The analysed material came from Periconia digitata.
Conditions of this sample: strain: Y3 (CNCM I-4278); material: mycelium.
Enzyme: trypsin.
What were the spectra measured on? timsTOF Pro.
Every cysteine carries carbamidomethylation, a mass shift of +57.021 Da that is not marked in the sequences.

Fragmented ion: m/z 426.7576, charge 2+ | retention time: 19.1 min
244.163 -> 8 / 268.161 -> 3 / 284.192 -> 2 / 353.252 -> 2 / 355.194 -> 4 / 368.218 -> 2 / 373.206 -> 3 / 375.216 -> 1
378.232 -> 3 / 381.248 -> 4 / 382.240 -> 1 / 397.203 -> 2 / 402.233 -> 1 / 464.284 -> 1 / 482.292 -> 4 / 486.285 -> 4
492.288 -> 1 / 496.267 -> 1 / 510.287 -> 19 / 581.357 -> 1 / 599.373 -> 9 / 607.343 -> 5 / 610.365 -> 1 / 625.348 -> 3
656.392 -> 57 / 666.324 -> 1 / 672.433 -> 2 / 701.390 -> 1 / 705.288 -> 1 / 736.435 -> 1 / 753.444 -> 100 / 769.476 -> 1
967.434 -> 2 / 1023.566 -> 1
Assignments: y2 244.163 | y3 373.206 | y4 486.285 | y5 599.373 | y6 656.392 | y7 753.444 | y3-H2O 355.194 | y5-H2O 581.357 | y7-H2O^2 368.218 | internal-PGL 268.161 | internal-GLI 284.192 | internal-PGLI 381.248 | internal-PGLIE 510.287 | internal-PGLIEP 607.343
Peptide call: VPGLIEPK, probability 0.99
Calculated monoisotopic mass: 851.5117 Da | Explained intensity: 87% | Backbone bonds with an ion: 6 of 7 | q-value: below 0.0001 | From protein: AAA+ ATPase domain-containing protein (PDIGIT_LOCUS6185, A0A9W4UD28) | Residues: 864-871 | Residues the ladder does not order: P7-K8